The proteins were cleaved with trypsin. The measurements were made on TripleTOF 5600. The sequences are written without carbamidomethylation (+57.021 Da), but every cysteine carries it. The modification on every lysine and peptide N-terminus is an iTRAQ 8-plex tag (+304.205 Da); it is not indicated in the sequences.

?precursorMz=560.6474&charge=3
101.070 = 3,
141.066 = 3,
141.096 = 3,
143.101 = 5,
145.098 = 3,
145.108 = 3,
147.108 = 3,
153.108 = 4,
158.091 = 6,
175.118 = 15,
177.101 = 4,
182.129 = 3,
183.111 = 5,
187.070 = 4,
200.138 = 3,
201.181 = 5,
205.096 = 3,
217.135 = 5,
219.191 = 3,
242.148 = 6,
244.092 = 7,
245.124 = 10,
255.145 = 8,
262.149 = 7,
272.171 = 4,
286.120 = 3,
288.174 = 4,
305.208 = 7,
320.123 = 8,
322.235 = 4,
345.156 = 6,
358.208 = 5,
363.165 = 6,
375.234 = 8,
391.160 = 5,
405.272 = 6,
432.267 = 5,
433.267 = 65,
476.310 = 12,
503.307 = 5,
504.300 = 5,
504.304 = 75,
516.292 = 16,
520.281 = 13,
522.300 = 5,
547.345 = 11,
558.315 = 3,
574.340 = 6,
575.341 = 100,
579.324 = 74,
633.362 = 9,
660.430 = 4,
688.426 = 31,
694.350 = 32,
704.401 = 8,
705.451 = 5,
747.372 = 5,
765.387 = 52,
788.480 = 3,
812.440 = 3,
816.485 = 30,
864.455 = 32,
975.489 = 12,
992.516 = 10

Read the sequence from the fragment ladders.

The precursor m/z of 560.6474 at charge 3+ translates to a neutral mass of 1678.920 Da.

y series, read from the C-terminus, starting from water plus a proton (19.018):
y1 175.118: +156.100 = R
y2 262.149: +87.031 = S
y3 375.234: +113.085 = L/I
y4 522.300: +147.066 = F
y5 579.324: +57.024 = G
y6 694.350: +115.026 = D
y7 765.387: +71.037 = A
y8 864.455: +99.068 = V
y9 992.516: +128.061 = Q
Intact peptide (MH+) less the final y ion: 687.41 = an unresolved gap

Take a proton (1.007) as the start and read the b series from the N-terminus:
b1 433.267: +432.260 = Q with the terminal +304.21
b2 504.304: +71.037 = A
b3 575.341: +71.037 = A
b4 688.426: +113.085 = L/I
b5 816.485: +128.059 = Q

The spectrum is assigned to QAALQVADGFISR, calculated mass 1678.931 Da. Telling L from I takes more than these masses.

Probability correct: 99%
Explained peaks: 175.118 -> y1, 262.149 -> y2, 375.234 -> y3, 522.300 -> y4, 579.324 -> y5, 694.350 -> y6, 765.387 -> y7, 864.455 -> y8, 992.516 -> y9, 433.267 -> b1, 504.304 -> b2, 575.341 -> b3, 688.426 -> b4, 816.485 -> b5, 158.091 -> y1-NH3, 245.124 -> y2-NH3, 358.208 -> y3-NH3, 747.372 -> y7-H2O, 975.489 -> y9-NH3, 558.315 -> b3-NH3, 405.272 -> a1, 476.310 -> a2, 547.345 -> a3, 660.430 -> a4, 177.101 -> internal GF-CO, 187.070 -> internal AD, 205.096 -> internal GF, 242.148 -> internal LQ, 244.092 -> internal ADG, 320.123 -> internal DGF, 391.160 -> internal ADGF, 101.070 -> imm Q